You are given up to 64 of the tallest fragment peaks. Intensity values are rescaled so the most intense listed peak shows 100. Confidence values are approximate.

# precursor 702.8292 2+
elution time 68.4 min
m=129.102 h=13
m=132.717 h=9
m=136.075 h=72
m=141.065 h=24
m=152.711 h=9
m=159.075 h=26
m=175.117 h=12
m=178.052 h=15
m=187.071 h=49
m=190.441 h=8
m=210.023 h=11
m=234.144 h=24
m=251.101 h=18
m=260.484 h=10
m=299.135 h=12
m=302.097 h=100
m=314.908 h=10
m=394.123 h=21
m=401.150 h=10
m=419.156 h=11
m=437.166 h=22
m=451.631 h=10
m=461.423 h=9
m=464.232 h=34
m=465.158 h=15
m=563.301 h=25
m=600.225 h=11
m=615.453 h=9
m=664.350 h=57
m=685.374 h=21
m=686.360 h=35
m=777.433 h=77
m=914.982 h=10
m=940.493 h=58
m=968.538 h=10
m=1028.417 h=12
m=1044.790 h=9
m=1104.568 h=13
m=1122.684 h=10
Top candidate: ADDYYLTVTESK, probability 99%
Mass error: -1.3 ppm
Bond coverage: 8 of 11
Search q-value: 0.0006
Observed mass: 1403.644 Da
Order not shown by the fragments: A1-D2, T9-E10, S11-K12
Explained peaks: 129.10 [y_1-H2O], 136.08 [immonium Y], 159.08 [a_2], 187.07 [b_2], 234.14 [y_2], 302.10 [b_3], 394.12 [internal DDY], 437.17 [a_4], 464.23 [y_4], 465.16 [b_4], 563.30 [y_5], 664.35 [y_6], 777.43 [y_7], 940.49 [y_8]

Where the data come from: Sample details: organism: bacterioplankton community (unclassified bacteria); material: seawater, 0.2-3 µm filter fraction (free-living bacteria); setting: coastal North Sea, 1 m depth, spring phytoplankton bloom; time: sampling day 7; time of day: 9 pm (late); fraction: gel slice 20. Proteins were proteolysed with trypsin. Fragmentation was carried out by HCD, with Q Exactive as the instrument.